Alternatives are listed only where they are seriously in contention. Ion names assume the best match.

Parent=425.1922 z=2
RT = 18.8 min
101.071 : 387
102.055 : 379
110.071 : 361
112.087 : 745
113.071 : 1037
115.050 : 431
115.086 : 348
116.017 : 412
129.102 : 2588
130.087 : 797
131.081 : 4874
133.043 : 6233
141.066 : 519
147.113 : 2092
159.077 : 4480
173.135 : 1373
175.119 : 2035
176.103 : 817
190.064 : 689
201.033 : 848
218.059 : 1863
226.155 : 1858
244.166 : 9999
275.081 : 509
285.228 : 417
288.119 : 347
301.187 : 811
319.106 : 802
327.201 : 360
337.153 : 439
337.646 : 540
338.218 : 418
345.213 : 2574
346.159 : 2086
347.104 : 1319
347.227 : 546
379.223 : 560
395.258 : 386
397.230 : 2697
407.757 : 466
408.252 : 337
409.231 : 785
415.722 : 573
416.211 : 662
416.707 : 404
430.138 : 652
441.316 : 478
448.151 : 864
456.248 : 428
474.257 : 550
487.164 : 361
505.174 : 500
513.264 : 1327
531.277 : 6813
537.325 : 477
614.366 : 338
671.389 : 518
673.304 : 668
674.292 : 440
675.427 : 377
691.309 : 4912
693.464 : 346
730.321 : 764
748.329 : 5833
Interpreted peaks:
y1: 147.11
y2: 244.17
y3: 345.21
y4: 474.26
y5: 531.28
y6: 691.31
y6++: 346.16
y7: 748.33
b2: 159.08
b3: 319.11
b5: 505.17
y1-H2O: 129.10
y1-NH3: 130.09
y2-H2O: 226.16
y3-H2O: 327.20
y4-H2O: 456.25
y5-H2O: 513.26
y6-H2O: 673.30
y6-H2O++: 337.15
y6-NH3++: 337.65
y7-H2O: 730.32
b2-H2O: 141.07
b5-H2O: 487.16
a2: 131.08
int. GC[+57.0215]-CO: 190.06
int. GC[+57.0215]: 218.06
int. GC[+57.0215]G: 275.08
int. GET: 288.12
int. C[+57.0215]GE: 347.10
int. C[+57.0215]GET: 448.15
E immonium: 102.06
C(cam) immonium: 133.04
Assignment: TGC[+57.0215]GETPK
Estimated confidence: 99%
Modified residues: carbamidomethylation on C3
Matched intensity: 76%
Bonds covered: 7 of 7
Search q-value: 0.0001
Protein match: Sarcalumenin (Srl, Q7TQ48)
Species: Mus musculus
Precursor neutral mass: 848.370 Da

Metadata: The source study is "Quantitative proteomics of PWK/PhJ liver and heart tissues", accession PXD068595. The sample is from Mus musculus. Study of the PWK/PhJ mouse as a model of diet-induced steatohepatitis with cardiac dysfunction. Male and female mice housed at thermoneutral or room temperature were fed chow or Western diet, and liver and heart tissues were profiled by label-free proteomics. The sample: strain: PWK/PhJ; material: heart. Digested with trypsin. The instrument was Orbitrap Exploris 480, and the fragmentation method was HCD.